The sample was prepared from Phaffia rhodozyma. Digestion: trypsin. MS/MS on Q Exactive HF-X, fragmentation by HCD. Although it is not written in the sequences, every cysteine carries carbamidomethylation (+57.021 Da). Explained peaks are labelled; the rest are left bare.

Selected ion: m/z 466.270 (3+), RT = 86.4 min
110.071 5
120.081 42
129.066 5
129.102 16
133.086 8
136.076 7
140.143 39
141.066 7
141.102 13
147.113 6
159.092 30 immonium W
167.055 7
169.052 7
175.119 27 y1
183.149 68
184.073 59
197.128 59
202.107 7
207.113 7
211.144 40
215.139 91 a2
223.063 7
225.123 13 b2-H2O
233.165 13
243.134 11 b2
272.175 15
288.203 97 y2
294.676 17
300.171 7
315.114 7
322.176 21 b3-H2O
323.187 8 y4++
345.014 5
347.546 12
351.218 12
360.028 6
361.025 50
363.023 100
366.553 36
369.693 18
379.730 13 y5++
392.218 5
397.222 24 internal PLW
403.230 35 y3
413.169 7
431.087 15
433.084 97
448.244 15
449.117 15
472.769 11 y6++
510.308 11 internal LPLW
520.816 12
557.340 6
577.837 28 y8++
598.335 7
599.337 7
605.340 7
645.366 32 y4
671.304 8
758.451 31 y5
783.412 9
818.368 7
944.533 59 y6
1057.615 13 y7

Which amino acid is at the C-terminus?
R, that is, arginine.

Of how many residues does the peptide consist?
It contains 10 residues.

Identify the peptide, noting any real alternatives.
ELPLWLK(+114.04)DLR 0.99